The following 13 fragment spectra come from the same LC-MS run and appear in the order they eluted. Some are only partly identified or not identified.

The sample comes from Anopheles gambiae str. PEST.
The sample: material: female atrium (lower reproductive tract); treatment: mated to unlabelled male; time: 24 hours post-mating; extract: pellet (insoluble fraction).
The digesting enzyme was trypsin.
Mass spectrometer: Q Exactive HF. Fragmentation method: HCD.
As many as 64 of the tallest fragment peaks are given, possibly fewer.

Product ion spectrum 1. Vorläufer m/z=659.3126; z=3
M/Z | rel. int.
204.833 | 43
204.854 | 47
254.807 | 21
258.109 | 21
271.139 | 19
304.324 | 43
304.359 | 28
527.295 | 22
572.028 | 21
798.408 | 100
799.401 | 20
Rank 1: AAQEQQQHEQPSSPSPAR, 0.60
Peaks accounted for: y8 798.408, y5 527.295, b3 271.139

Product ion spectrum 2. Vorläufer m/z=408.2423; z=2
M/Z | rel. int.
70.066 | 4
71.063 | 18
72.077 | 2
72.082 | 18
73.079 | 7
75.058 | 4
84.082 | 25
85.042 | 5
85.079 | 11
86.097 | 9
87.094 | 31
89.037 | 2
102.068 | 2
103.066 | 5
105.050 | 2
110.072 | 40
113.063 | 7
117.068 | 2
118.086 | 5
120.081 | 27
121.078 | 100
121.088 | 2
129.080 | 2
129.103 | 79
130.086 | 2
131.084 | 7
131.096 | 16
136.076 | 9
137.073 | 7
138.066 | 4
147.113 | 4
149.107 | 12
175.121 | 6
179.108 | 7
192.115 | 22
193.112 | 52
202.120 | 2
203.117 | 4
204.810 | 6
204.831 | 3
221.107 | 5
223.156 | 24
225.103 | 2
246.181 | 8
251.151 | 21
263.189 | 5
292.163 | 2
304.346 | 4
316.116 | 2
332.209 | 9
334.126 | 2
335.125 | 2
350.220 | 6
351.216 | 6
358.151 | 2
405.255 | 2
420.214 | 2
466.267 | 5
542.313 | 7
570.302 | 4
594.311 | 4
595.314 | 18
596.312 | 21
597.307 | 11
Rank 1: HLVGYKV, 0.25
Peaks accounted for: immonium H 110.072, immonium K-NH3 84.082, a2 223.156, b2 251.151, immonium V 72.082, immonium L/I 86.097, b3-H2O 332.209, immonium Y 136.076, y2 246.181, a5 542.313, b3 350.220, y4 466.267, y1 118.086, b5 570.302

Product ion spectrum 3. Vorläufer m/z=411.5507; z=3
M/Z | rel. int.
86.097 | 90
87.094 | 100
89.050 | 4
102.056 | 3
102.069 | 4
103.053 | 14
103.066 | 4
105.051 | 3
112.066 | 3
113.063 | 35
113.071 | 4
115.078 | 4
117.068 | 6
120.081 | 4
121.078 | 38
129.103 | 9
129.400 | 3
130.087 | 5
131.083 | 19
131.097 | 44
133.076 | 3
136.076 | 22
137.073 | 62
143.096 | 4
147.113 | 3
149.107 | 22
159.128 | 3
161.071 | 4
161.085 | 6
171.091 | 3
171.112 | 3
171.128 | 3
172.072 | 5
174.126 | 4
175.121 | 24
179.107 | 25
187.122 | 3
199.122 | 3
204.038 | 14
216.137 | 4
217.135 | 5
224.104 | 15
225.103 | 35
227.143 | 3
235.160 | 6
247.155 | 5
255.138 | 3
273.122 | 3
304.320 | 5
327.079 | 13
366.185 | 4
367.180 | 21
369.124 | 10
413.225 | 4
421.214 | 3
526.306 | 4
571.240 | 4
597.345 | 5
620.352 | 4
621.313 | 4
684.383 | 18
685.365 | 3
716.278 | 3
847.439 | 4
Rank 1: IGNTYSALTHR, 0.80
Peaks accounted for: immonium L/I 86.097, y1 175.121, immonium Y 136.076, y6 684.383, y5 597.345, y7 847.439, y3 413.225, y4 526.306, b2 171.112

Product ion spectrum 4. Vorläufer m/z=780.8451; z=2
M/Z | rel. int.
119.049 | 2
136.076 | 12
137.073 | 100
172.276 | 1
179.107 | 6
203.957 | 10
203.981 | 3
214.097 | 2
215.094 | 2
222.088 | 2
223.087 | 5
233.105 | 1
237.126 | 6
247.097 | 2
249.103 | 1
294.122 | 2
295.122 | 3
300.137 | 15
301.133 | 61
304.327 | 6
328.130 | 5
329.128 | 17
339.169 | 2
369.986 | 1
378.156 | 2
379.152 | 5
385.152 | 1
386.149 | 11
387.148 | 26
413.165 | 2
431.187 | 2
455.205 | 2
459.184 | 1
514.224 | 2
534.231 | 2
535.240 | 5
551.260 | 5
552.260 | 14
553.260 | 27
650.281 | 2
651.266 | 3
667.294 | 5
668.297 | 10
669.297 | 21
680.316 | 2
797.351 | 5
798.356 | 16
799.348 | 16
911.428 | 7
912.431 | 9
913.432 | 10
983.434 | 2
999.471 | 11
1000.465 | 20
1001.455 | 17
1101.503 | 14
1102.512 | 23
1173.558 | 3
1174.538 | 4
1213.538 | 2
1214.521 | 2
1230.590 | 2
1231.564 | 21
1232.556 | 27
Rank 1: unknown

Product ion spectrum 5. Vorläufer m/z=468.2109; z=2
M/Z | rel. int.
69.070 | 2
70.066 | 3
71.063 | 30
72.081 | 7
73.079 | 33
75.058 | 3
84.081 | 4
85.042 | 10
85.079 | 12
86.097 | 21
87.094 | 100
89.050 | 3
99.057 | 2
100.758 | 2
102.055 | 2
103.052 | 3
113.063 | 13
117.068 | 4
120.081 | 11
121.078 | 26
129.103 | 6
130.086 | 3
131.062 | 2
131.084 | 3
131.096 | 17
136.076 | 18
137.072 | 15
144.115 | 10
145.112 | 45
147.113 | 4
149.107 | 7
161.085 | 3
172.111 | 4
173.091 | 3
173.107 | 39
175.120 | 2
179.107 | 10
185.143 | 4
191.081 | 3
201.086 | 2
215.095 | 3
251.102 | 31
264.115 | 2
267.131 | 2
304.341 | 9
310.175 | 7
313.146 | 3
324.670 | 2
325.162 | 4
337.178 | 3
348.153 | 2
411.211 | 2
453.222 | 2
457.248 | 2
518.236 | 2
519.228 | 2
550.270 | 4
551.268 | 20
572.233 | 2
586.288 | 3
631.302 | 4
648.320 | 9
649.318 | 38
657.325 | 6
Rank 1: DYAEFYK, 0.85
Mods: none
Matched intensity: 15%
Peaks accounted for: a2 251.102, immonium Y 136.076, immonium F 120.081, y2 310.175, y5 657.325, y1-H2O 129.103, y1 147.113, immonium K-NH3 84.081, y1-NH3 130.086, y4 586.288, y3 457.248, immonium E 102.055

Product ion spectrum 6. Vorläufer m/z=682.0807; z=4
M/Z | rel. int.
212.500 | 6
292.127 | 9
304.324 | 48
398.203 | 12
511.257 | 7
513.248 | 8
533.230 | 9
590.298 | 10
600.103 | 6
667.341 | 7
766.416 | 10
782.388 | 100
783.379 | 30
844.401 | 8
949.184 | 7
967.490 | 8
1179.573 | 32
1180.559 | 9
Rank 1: AGPNDVIVLC[Carbamidomethyl]DTYQPDGKPTASNHR, 0.90
Mods: carbamidomethylation on C10
Matched intensity: 60%
Peaks accounted for: y7 782.388, y11 1179.573, internal PDGK 398.203, y11^2 590.298, b8 766.416, internal YQ 292.127, y4 513.248, y9 967.490, b7 667.341

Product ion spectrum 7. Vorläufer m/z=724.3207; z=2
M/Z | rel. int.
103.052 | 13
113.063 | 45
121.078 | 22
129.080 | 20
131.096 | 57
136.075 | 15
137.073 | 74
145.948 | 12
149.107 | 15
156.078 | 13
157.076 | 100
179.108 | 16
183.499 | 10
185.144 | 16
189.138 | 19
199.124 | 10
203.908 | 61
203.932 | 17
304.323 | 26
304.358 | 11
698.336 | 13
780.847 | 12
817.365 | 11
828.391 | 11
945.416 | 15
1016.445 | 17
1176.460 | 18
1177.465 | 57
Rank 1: unknown

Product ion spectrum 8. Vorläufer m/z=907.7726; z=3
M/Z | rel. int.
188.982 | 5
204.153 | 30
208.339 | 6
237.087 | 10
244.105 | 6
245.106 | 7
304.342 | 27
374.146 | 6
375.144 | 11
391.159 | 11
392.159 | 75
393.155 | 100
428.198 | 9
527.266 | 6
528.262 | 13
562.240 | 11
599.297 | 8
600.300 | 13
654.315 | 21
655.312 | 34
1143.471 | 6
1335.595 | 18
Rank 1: unknown

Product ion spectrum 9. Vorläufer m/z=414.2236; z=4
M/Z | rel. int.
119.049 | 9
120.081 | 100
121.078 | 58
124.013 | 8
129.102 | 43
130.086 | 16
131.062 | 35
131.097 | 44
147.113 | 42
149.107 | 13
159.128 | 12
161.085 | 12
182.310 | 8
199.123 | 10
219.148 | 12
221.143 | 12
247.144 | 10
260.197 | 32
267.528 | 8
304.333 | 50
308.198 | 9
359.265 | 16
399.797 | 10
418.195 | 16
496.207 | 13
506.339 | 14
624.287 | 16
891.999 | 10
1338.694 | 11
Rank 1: KGWHDPNVDVFVLK, 0.90
Mods: none
Matched intensity: 45%
Peaks accounted for: immonium F 120.081, y1-H2O 129.102, y1 147.113, y2 260.197, y3 359.265, b7^2 418.195, b5 624.287, y1-NH3 130.086, y4 506.339

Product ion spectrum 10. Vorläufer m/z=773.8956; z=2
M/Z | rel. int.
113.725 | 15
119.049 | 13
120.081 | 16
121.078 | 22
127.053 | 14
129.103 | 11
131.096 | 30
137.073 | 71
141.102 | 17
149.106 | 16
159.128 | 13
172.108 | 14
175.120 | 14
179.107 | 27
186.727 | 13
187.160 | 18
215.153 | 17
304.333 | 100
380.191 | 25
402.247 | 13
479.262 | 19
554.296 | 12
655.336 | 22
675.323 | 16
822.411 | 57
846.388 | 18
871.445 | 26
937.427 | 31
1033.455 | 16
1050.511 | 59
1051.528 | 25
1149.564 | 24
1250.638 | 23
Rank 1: APQTVIDFGTDLNR, 0.90
Mods: none
Matched intensity: 33%
Peaks accounted for: y9 1050.511, y7 822.411, y8 937.427, b4-H2O 380.191, y11 1250.638, b5-H2O 479.262, a2 141.102, immonium F 120.081, y1 175.120, y3 402.247

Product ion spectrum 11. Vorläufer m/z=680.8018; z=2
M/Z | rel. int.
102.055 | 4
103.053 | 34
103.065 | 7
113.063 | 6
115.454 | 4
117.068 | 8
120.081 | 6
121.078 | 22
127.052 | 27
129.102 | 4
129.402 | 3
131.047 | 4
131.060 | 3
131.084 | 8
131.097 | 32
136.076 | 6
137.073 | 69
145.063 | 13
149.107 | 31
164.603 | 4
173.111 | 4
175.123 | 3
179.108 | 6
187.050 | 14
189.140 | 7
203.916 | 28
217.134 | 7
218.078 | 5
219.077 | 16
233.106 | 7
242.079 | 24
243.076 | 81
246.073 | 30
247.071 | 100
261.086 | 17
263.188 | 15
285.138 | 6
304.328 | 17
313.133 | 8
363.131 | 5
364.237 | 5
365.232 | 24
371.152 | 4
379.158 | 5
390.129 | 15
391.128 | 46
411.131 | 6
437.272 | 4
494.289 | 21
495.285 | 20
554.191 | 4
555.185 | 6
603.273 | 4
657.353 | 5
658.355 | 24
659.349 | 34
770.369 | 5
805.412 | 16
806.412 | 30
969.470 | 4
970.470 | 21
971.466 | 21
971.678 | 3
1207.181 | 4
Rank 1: no confident match

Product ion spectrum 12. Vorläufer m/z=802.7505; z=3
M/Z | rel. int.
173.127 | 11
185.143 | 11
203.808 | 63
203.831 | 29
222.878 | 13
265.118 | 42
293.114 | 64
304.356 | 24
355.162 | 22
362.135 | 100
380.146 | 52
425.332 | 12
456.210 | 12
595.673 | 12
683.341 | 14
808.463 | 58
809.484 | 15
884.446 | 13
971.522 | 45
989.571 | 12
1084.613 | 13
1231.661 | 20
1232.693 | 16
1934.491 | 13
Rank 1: YESIPAGETVQFIYPINLSHK, 0.90
Mods: none
Matched intensity: 62%
Peaks accounted for: b3-H2O 362.135, b2 293.114, y7 808.463, b3 380.146, y8 971.522, a2 265.118, internal PAGE 355.162, y10 1231.661, y9 1084.613, internal PAGET 456.210

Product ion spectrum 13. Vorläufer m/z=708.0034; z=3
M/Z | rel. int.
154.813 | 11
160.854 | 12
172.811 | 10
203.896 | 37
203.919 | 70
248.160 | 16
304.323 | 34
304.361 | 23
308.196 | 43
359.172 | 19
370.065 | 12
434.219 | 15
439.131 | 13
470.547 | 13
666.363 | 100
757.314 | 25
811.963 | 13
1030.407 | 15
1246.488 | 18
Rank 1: NPFPPLPISEC[Carbamidomethyl]LC[Carbamidomethyl]YDATK, 0.90
Mods: carbamidomethylation on C11 and carbamidomethylation on C13
Matched intensity: 47%
Peaks accounted for: b6 666.363, internal PPL 308.196, y6 757.314, b3 359.172, y10 1246.488, y2 248.160, y4 434.219